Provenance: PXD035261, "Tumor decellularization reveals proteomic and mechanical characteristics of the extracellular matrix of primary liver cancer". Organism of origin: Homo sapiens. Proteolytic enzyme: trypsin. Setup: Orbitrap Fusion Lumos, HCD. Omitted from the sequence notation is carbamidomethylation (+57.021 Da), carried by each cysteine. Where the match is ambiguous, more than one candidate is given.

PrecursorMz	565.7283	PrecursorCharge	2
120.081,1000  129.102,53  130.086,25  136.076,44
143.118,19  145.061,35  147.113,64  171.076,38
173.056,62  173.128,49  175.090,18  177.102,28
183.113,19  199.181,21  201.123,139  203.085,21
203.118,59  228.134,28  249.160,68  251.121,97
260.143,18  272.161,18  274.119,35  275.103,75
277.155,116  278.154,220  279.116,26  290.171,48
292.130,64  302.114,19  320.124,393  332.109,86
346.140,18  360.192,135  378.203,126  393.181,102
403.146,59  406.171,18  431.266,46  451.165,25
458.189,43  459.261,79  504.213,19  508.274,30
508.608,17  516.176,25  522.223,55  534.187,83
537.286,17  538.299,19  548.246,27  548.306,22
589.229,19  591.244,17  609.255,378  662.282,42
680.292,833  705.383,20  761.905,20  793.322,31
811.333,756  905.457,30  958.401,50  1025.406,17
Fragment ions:
147.113,y1
278.154,y2
393.181,y3
522.223,y4
609.255,y5
680.292,y6
811.333,y7
406.171,y7^2
958.401,y8
173.056,b2
320.124,b3
451.165,b4
129.102,y1-H2O
130.086,y1-NH3
260.143,y2-H2O
504.213,y4-H2O
591.244,y5-H2O
662.282,y6-H2O
793.322,y7-H2O
302.114,b3-H2O
145.061,a2
292.130,a3
175.090,internal-MA-CO
203.085,internal-MA
251.121,internal-FM-CO
279.116,internal-FM
332.109,internal-SED
403.146,internal-ASED
120.081,imm F
Proposed peptide: DGFMASEDMK [near certain]
Chemical formula: C46H71N11O18S2
Theoretical neutral mass: 1129.4420 Da
Error: +0.0 ppm
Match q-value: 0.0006
Protein match: Fibrillin-1 (FBN1, P35555)
Protein positions: 1267-1276
Neutral mass: 1129.442 Da
Order not fixed by the main ion series: D1-G2